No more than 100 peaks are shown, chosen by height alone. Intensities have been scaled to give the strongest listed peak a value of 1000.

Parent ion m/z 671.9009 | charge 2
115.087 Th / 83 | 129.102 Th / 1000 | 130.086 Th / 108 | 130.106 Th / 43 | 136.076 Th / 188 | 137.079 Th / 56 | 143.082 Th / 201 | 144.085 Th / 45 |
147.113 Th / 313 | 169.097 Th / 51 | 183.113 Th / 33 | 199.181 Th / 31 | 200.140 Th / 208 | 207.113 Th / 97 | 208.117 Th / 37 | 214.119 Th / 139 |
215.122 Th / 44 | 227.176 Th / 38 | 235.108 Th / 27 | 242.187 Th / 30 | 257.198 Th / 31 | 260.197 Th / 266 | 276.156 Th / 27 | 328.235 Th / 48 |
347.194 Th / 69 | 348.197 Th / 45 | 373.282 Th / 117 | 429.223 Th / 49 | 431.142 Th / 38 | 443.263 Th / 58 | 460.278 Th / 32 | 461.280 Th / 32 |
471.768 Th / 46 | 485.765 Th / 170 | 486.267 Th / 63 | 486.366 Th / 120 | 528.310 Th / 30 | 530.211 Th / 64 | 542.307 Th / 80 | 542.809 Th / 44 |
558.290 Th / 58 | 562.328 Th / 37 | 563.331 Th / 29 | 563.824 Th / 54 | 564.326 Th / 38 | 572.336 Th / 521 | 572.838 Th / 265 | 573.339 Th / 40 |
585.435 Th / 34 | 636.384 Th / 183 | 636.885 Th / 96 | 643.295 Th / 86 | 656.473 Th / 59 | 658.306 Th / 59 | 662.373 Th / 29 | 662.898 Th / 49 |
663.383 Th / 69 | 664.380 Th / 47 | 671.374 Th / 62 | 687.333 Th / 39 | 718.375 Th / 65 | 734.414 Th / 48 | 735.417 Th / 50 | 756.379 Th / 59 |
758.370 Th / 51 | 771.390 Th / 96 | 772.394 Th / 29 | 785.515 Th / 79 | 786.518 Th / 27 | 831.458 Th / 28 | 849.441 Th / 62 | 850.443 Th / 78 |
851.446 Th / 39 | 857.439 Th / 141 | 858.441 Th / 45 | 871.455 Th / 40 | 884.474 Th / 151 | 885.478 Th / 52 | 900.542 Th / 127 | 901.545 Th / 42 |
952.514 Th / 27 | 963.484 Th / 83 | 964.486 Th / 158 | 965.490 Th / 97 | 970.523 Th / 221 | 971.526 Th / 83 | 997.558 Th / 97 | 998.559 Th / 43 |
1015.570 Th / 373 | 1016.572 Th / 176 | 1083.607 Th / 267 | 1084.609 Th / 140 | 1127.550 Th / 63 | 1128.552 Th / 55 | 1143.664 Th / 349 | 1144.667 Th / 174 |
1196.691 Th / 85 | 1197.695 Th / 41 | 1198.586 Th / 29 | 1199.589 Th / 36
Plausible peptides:
- AKKDDEAVLLIK (almost certain, 99%)
Modifications: none | Elemental formula: C60H107N15O19 | Calculated mass: 1341.7868 Da | Backbone bonds with an ion: 11 of 11 | Measured neutral mass: 1341.787 Da
Ions assigned: 129.102 y1-H2O, 572.336 y10²⁺, 1015.570 y9, 1143.664 y10, 147.113 y1, 1083.607 b10, 260.197 y2, 572.838 y10²⁺+i, 970.523 b9, 200.140 b2, 636.384 y11²⁺, 1016.572 y9+i, 1144.667 y10+i, 485.765 b9²⁺, 857.439 b8, 1084.609 b10+i, 900.542 y8, 486.366 y4, 373.282 y3, 130.086 y1-NH3, 997.558 y9-H2O, 636.885 y11²⁺+i, 1196.691 b11, 971.526 b9+i, 542.307 b10²⁺, 785.515 y7, 663.383 parent-NH3²⁺, 486.267 b9²⁺+i, 656.473 y6, 558.290 b5, 443.263 b4, 563.824 y10-NH3²⁺, 758.370 b7, 662.898 parent-H2O²⁺, 429.223 b8²⁺, 328.235 b3, 858.441 b8+i, 542.809 b10²⁺+i, 998.559 y9-H2O+i, 130.106 y1-H2O+i, 901.545 y8+i, 1197.695 b11+i, 573.339 y10²⁺+2i, 687.333 b6, 227.176 int LL, 431.142 int DDEA, 564.326 y10-NH3²⁺+i, 585.435 y5, 183.113 b2-NH3, 257.198 int KK, 199.181 int LL-CO, 242.187 y2-H2O, 786.518 y7+i, 952.514 b9-H2O

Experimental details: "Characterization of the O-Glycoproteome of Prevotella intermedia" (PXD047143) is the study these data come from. Biological source: Prevotella intermedia ATCC 25611 = DSM 20706. Sample conditions: strain: ATCC 25611. The digest was prepared with trypsin. The experiment used Orbitrap Fusion Lumos as its mass spectrometer.